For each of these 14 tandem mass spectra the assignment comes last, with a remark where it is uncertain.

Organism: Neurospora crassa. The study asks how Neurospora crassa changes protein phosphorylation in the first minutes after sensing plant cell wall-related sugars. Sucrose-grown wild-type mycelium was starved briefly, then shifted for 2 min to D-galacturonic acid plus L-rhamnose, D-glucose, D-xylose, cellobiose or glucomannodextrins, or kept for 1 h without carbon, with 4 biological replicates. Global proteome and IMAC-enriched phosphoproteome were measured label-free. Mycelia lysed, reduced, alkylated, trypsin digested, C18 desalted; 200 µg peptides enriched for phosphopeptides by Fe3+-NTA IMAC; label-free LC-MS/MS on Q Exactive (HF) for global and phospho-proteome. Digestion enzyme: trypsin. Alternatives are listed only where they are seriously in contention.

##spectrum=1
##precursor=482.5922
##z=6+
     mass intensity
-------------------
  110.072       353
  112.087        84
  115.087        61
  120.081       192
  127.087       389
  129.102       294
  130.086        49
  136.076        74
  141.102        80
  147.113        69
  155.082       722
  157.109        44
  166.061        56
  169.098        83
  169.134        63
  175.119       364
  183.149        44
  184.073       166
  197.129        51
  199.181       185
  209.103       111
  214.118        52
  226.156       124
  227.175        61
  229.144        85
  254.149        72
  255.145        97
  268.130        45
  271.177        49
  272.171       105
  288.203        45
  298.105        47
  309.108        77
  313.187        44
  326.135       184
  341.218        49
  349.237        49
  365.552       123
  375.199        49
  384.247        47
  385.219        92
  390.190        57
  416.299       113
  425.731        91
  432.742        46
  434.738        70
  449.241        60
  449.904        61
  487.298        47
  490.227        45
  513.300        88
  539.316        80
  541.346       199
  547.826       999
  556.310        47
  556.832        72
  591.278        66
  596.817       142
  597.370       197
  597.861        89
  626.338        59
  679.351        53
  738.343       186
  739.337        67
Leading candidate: unassigned

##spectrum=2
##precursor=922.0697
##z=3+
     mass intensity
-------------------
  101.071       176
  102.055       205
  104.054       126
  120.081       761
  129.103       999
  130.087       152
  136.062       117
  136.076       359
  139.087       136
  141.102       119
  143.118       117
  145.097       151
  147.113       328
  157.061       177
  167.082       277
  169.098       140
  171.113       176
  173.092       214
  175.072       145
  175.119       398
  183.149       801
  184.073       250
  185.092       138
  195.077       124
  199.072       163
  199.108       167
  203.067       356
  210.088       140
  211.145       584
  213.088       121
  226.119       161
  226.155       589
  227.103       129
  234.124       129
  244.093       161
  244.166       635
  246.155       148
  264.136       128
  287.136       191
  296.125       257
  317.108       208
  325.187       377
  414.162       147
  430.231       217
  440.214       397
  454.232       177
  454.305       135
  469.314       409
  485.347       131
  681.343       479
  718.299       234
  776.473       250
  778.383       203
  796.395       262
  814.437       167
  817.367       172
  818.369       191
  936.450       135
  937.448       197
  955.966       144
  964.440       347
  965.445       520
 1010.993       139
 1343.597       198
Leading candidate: no reliable match

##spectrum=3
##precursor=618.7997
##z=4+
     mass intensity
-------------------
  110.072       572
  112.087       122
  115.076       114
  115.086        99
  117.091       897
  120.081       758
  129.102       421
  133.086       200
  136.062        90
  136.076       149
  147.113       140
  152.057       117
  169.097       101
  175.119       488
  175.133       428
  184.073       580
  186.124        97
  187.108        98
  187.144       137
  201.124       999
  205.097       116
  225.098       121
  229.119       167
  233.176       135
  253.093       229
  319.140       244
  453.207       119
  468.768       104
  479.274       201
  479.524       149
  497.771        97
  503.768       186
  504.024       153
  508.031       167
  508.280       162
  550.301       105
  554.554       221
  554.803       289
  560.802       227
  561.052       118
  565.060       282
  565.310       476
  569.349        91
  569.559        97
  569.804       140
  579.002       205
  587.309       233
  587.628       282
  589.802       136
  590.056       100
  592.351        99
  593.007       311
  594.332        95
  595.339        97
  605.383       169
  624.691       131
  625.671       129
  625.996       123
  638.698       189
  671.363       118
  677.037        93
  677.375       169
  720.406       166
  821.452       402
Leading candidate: unidentified

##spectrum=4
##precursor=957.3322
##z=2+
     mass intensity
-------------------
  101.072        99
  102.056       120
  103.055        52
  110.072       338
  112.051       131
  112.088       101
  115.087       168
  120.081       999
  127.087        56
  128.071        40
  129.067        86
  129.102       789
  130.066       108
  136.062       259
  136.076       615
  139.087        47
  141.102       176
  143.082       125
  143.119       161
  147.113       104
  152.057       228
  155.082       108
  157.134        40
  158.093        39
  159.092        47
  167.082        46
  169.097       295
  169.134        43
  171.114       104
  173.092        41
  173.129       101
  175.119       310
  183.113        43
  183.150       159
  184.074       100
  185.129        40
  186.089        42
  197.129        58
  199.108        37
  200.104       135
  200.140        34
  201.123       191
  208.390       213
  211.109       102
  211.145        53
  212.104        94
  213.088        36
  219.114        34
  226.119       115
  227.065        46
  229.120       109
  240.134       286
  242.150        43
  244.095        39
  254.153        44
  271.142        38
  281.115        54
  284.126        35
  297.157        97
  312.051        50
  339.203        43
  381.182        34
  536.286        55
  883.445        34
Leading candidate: unassigned

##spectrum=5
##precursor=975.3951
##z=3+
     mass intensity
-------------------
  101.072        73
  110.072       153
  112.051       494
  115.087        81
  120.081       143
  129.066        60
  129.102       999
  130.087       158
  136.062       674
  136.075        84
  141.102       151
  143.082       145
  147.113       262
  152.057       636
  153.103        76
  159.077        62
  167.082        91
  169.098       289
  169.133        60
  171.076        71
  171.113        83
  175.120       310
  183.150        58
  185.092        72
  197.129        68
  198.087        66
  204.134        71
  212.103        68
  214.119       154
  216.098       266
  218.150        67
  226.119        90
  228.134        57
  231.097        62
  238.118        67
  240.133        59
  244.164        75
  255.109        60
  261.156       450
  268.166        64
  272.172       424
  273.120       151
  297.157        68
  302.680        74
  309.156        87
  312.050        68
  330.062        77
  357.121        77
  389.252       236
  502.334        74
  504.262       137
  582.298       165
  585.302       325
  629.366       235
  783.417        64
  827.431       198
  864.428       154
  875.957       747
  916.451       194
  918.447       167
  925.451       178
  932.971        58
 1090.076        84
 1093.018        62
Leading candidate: KVLTEQEGDGDGDGDGDS(ph)DDGS(ph)IIKGGK, very weak, 25% or KVLT(ph)EQEGDGDGDGDGDS(ph)DDGSIIKGGK, very weak, 25% or KVLT(ph)EQEGDGDGDGDGDSDDGS(ph)IIKGGK, very weak, 5%
The doubt is over which residue is modified.
Fragment matches for the first candidate: y(1)-H2O 129.102; y(3) 261.156; y(1) 147.113; y(4) 389.252; y(1)-NH3 130.087; y(5) 502.334; imm. Q 101.072; y(2) 204.134

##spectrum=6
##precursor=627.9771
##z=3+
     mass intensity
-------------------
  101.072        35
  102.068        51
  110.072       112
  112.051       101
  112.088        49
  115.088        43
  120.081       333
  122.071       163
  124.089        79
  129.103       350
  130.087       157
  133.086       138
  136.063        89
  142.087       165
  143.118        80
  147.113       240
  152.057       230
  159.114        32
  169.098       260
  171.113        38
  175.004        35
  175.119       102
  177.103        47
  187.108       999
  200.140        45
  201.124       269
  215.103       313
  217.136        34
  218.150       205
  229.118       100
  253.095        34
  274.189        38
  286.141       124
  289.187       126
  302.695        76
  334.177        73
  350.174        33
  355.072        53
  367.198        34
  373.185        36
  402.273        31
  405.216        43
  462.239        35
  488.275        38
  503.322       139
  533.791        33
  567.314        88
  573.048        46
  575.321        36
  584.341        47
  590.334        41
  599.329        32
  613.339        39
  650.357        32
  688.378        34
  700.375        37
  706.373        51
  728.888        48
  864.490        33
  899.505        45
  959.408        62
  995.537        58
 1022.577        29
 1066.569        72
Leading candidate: no reliable match

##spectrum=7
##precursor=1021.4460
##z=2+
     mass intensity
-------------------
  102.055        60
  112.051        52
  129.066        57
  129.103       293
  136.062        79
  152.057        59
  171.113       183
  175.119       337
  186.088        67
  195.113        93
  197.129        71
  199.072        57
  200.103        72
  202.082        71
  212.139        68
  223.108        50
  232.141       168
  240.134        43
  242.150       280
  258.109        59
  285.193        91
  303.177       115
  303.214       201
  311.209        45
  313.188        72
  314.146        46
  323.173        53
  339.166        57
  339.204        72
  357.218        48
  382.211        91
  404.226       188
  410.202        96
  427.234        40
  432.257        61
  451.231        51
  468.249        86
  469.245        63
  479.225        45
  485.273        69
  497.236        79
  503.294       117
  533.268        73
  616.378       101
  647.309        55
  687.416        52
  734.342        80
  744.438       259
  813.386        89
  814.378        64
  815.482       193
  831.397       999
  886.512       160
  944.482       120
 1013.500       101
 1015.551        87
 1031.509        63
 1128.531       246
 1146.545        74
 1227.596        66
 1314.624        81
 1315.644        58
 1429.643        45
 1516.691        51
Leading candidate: unidentified

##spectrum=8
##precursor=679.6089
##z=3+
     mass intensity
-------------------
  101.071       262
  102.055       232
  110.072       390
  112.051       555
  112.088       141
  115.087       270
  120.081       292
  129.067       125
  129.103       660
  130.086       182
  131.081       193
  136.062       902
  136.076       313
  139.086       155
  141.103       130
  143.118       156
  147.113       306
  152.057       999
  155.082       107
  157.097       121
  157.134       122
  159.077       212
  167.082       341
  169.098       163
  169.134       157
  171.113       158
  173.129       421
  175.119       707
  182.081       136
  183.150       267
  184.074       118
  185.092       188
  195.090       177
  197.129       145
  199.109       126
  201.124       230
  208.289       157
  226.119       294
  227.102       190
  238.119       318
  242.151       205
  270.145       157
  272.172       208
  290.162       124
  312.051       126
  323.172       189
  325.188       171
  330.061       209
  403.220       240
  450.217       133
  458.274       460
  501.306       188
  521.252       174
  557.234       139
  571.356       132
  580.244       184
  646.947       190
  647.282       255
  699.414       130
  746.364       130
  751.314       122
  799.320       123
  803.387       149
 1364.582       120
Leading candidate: unknown

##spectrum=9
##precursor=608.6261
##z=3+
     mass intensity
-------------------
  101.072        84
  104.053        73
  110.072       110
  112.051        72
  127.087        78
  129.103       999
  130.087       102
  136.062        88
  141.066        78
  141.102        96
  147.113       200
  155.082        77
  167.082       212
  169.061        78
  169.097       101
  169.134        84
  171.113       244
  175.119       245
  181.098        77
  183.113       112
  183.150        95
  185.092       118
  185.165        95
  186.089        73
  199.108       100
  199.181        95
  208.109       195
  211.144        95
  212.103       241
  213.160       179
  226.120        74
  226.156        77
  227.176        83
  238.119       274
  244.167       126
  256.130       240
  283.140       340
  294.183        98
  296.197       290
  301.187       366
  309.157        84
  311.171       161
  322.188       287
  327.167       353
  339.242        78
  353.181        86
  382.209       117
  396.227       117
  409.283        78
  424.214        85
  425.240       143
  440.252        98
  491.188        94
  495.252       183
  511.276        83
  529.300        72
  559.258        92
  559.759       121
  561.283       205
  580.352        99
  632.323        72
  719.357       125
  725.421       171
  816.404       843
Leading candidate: PTGMT(ph)TPLKPSAPAMSR picked at isotope +1, strong, 90%
Elemental formula: C74H128N21O26PS2
Matched intensity: 30%
Backbone bonds with an ion: 8 of 16
Fragment matches: y(8) 816.404; internal SAPA 327.167; b(3)-H2O 238.119; y(1) 175.119; a(2) 171.113; b(3) 256.130; y(5) 561.283; y(7) 719.357; b(2) 199.108; internal PSAP 353.181; internal PLK 339.242; b(2)-H2O 181.098; imm. M 104.053; y(10)^2+ 529.300; y(6) 632.323

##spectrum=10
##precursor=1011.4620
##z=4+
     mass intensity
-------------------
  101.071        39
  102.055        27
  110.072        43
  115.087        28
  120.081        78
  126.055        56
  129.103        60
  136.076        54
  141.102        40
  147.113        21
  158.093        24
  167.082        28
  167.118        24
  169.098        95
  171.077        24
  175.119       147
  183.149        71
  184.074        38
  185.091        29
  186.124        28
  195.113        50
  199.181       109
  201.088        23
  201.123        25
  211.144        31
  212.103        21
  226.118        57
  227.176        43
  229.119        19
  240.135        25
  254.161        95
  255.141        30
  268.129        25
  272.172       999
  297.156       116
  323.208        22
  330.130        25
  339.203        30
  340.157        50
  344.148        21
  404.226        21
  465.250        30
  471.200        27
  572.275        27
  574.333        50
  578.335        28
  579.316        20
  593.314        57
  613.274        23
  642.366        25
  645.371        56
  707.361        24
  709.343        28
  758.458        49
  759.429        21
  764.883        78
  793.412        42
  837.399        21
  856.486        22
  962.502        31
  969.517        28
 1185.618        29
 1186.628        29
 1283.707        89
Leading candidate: unidentified

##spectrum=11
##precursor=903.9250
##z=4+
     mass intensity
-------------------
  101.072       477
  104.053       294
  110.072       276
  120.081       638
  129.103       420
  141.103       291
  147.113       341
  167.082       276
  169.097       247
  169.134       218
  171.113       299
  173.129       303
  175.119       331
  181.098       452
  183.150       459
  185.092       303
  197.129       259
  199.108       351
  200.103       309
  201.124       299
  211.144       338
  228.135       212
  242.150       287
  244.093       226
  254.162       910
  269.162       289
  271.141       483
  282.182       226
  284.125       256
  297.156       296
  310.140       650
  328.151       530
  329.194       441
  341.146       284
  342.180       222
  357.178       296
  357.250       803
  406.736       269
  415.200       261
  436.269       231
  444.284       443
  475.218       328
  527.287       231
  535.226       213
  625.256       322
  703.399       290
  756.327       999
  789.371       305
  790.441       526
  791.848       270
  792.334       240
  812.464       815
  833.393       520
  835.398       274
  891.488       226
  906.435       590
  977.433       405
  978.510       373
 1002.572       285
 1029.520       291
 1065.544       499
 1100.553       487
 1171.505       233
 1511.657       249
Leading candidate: unknown

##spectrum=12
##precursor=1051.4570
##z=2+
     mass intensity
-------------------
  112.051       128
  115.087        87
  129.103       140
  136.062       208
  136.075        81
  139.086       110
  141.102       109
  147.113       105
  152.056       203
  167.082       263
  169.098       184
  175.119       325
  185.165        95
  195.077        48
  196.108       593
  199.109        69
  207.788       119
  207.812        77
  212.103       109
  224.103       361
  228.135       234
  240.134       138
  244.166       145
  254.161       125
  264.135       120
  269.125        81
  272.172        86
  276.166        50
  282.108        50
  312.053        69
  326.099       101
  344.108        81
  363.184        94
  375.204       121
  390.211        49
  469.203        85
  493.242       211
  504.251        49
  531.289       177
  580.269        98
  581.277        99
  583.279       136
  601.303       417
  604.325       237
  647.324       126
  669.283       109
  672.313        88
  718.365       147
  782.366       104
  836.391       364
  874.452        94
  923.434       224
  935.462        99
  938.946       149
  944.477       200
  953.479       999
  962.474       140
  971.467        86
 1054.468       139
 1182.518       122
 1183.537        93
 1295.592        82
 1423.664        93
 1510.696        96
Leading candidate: no reliable match

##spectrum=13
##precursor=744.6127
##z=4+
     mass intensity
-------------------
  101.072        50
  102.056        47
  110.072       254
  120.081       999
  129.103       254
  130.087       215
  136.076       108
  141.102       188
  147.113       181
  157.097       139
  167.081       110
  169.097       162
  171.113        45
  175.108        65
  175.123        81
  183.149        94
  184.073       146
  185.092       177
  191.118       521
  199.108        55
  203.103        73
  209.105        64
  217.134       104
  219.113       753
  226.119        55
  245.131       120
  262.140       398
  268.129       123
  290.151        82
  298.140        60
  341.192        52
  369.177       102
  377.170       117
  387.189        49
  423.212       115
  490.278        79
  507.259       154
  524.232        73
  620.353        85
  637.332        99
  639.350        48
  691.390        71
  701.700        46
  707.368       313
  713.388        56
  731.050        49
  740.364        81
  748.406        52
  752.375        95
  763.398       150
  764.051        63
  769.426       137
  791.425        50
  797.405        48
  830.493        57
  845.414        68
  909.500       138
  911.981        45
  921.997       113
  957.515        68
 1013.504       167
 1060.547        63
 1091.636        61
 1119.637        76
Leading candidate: no reliable match

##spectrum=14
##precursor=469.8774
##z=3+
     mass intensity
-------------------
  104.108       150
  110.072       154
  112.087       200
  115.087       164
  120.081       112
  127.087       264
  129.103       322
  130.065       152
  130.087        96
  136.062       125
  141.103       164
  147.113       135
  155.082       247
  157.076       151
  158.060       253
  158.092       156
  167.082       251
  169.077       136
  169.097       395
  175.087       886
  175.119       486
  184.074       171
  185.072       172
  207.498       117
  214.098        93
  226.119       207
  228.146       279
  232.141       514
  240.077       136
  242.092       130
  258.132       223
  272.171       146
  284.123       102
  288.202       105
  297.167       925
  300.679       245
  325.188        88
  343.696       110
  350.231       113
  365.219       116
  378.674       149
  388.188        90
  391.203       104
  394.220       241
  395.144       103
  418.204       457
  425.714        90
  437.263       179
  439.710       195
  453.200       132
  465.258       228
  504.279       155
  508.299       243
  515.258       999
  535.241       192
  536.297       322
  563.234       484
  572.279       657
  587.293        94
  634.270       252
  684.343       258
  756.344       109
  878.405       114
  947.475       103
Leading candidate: no peptide assigned